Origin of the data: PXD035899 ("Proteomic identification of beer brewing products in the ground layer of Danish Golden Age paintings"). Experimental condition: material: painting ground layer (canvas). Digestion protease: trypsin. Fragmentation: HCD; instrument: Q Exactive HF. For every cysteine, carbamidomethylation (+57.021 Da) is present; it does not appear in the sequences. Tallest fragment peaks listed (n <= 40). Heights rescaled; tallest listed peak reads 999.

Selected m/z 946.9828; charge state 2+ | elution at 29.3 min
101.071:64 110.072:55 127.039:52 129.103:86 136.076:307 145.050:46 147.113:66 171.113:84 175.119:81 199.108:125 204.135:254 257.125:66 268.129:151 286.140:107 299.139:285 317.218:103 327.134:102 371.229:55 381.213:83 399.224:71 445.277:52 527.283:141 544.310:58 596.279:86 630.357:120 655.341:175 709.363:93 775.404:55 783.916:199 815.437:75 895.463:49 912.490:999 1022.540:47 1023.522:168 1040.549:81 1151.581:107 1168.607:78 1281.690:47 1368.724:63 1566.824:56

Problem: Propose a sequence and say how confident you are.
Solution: YYPTSLQQPGQGQQIGK (confidence 0.99)

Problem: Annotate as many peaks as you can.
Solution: {"Q immonium": 101.071, "y1-H2O": 129.103, "Y immonium": 136.076, "y1": 147.113, "internal IG": 171.113, "internal PT": 199.108, "y2": 204.135, "internal QQ": 257.125, "internal PTS-H2O": 268.129, "internal PTS": 286.140, "a2": 299.139, "y3": 317.218, "b2": 327.134, "internal PTSL": 399.224, "y4": 445.277, "internal PTSLQ": 527.283, "internal PGQGQQ": 596.279, "y6": 630.357, "internal PTSLQQ": 655.341, "y15-NH3++": 775.404, "y15++": 783.916, "y8": 815.437, "y9-NH3": 895.463, "y9": 912.490, "y10-NH3": 1023.522, "y10": 1040.549, "y11-NH3": 1151.581, "y11": 1168.607, "y12": 1281.690, "y13": 1368.724, "y15": 1566.824}

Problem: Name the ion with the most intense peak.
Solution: The peak at m/z 912.490 is y9: the last 9 residues (PGQGQQIGK), charge 1+.

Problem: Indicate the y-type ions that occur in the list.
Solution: y1, y2, y3, y4, y6, y8, y9, y10, y11, y12, y13 and y15.